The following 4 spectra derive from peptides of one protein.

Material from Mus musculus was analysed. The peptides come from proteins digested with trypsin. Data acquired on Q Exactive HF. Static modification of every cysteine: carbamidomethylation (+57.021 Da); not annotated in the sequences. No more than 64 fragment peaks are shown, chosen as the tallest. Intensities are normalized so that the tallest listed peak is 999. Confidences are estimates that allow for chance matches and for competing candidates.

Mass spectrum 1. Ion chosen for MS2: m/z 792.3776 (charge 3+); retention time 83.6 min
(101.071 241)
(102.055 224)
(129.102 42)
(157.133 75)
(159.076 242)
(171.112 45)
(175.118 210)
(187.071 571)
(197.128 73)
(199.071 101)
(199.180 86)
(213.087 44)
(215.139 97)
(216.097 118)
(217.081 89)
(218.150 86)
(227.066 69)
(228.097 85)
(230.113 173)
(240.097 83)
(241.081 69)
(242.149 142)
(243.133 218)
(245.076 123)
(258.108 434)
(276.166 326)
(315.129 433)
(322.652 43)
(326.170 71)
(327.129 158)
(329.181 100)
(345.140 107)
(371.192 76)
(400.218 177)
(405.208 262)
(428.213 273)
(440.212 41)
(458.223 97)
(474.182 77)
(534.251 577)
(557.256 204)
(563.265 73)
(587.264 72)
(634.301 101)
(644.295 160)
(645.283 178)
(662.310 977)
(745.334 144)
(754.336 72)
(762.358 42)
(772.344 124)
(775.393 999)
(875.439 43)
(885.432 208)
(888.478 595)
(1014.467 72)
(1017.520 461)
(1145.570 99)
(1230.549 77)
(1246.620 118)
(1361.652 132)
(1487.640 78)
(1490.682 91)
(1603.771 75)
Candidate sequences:
#1 DAAGLESQLQ[Deamidated]DTQELLQEETR	near certain
Labelled peaks: 101.071 = imm Q; 102.055 = imm E; 159.076 = a2; 171.112 = int. GL; 175.118 = y1; 187.071 = b2; 199.071 = int. ES-H2O; 215.139 = int. LE-CO; 216.097 = int. SQ; 217.081 = int. ES; 230.113 = a3; 240.097 = b3-H2O; 242.149 = int. QL; 243.133 = int. LE; 245.076 = int. Q[Deamidated]D; 258.108 = b3; 276.166 = y2; 315.129 = b4; 322.652 = y5-H2O^2; 327.129 = int. ESQ-H2O; 329.181 = int. SQL; 345.140 = int. ESQ; 371.192 = int. QLQ[Deamidated]; 400.218 = a5; 405.208 = y3; 428.213 = b5; 458.223 = int. LESQ; 474.182 = int. Q[Deamidated]DTQ; 534.251 = y4; 557.256 = b6; 645.283 = y5-NH3; 662.310 = y5; 754.336 = b8-H2O; 772.344 = b8; 775.393 = y6; 885.432 = b9; 888.478 = y7; 1014.467 = b10; 1017.520 = y8; 1145.570 = y9; 1230.549 = b12; 1246.620 = y10; 1361.652 = y11; 1487.640 = b14; 1490.682 = y12; 1603.771 = y13

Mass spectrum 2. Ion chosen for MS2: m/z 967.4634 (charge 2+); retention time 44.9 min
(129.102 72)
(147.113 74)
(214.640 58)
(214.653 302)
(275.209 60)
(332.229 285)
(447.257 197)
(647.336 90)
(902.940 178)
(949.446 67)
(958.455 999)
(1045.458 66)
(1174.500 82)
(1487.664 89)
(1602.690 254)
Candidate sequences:
#1 EERGDEVMVELAEN[Deamidated]GKK	near certain
Labelled peaks: 129.102 = y1-H2O; 147.113 = y1; 275.209 = y2; 332.229 = y3; 447.257 = y4; 647.336 = y6; 902.940 = y16^2; 958.455 = precursor-H2O^2; 1045.458 = b9; 1174.500 = b10; 1487.664 = b13; 1602.690 = b14

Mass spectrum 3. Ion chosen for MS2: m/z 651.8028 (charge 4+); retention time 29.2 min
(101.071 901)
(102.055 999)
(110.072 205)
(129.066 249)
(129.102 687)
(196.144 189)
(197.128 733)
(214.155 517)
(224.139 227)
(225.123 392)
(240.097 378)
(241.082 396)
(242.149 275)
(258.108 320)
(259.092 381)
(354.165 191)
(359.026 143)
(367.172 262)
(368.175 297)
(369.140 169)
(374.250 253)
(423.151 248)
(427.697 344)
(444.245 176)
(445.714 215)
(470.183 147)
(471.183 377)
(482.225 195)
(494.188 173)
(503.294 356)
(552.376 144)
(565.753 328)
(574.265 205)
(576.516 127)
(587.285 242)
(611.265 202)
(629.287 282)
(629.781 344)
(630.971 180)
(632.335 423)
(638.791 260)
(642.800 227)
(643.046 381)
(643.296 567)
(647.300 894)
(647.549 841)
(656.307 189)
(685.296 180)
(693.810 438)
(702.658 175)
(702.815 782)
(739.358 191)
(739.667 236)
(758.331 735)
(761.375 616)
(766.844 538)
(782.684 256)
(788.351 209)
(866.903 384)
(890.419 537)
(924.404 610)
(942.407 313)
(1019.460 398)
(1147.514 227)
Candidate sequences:
#1 QLEEEKN[Deamidated]SLQEQQEEEEEARK	near certain
Labelled peaks: 101.071 = a1; 102.055 = imm E; 129.102 = y1-H2O; 214.155 = a2; 224.139 = b2-H2O; 225.123 = b2-NH3; 240.097 = int. QE-H2O; 241.082 = int. EE-H2O; 242.149 = b2; 258.108 = int. QE; 259.092 = int. EE; 354.165 = b3-NH3; 374.250 = y3; 427.697 = b7-H2O^2; 444.245 = int. KN[Deamidated]SL; 445.714 = y7^2; 482.225 = b4-H2O; 503.294 = y4; 565.753 = y9-NH3^2; 574.265 = y9^2; 611.265 = b5-H2O; 629.781 = y10-NH3^2; 632.335 = y5; 647.300 = precursor-H2O^4; 647.549 = precursor-NH3^4; 656.307 = b11-H2O^2; 693.810 = y11-H2O^2; 702.815 = y11^2; 739.358 = b6-H2O; 758.331 = y12-NH3^2; 761.375 = y6; 766.844 = y12^2; 788.351 = y19^3; 866.903 = y14^2; 890.419 = y7; 924.404 = y15^2; 942.407 = b8-NH3; 1019.460 = y8; 1147.514 = y9

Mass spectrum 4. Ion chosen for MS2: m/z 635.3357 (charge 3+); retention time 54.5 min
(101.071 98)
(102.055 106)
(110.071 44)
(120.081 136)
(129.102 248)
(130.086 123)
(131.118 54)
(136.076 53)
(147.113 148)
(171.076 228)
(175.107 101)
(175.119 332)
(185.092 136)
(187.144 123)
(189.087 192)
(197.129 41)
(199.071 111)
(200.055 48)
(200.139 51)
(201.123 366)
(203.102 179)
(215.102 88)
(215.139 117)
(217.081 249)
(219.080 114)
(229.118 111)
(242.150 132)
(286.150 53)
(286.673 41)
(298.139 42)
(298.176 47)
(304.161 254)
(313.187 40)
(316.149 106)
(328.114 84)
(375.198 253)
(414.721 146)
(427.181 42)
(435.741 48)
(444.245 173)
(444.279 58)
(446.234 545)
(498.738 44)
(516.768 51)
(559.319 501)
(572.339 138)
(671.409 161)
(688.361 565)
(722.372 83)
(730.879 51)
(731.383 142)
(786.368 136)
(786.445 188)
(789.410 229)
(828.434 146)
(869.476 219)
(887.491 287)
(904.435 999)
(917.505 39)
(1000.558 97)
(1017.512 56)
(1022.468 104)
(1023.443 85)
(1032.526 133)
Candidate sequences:
#1 KTTLQVDTLN[Deamidated]TELAAER	near certain
Labelled peaks: 101.071 = imm Q; 102.055 = imm E; 175.107 = int. TT-CO; 175.119 = y1; 185.092 = int. TT-H2O; 187.144 = int. TL-CO; 189.087 = int. DT-CO; 197.129 = int. TL-H2O; 199.071 = int. DT-H2O; 201.123 = int. LN[Deamidated]-CO; 203.102 = int. TT; 215.102 = int. VD; 215.139 = int. TL; 217.081 = int. DT; 229.118 = int. LN[Deamidated]; 242.150 = int. LQ; 286.150 = y2-H2O; 286.673 = b5^2; 298.139 = int. VDT-H2O; 304.161 = y2; 313.187 = b3-H2O; 316.149 = int. VDT; 375.198 = y3; 444.245 = b8^2; 444.279 = b4; 446.234 = y4; 559.319 = y5; 572.339 = b5; 671.409 = b6; 688.361 = y6; 789.410 = y7; 869.476 = b8-H2O; 904.435 = y8; 1000.558 = b9; 1017.512 = y9

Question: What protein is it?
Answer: Myosin-10 (Myh10, Q61879).